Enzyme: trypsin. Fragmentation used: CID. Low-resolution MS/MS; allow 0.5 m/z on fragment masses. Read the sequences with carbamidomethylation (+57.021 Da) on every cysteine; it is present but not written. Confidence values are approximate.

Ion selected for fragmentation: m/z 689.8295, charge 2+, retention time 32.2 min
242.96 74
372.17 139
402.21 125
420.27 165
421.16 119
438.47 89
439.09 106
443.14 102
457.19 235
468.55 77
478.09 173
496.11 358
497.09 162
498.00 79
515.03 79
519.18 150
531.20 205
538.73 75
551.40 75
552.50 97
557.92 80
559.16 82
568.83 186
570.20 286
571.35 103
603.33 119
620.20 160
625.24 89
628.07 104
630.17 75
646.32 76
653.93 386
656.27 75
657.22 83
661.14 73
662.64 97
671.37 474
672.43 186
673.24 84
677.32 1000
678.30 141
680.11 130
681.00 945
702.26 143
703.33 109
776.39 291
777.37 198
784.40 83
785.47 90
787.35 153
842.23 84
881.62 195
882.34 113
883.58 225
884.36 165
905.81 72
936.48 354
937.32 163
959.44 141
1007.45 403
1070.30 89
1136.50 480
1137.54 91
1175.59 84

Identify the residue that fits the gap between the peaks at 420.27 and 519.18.
The spacing of 98.91 matches valine (V), whose residue mass is 99.07.

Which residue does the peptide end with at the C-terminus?
Lysine (K).

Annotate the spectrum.
420.27  y4
519.18  y5
620.20  y6
677.32  y7
776.39  y8
936.48  y9
468.55  y9++
1007.45  y10
1136.50  y11
568.83  y11++
242.96  b2
372.17  b3
443.14  b4
702.26  b6
959.44  b9
1175.59  b11
402.21  y4-H2O
603.33  b5 or y6-NH3
681.00  precursor-H2O++
678.30  y7 iso1
937.32  y9 iso1
1137.54  y11 iso1

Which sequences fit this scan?
LEEACVGTVESGK
How sure: 99%

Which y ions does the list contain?
y4, y5, y6, y7, y8, y9, y10 and y11.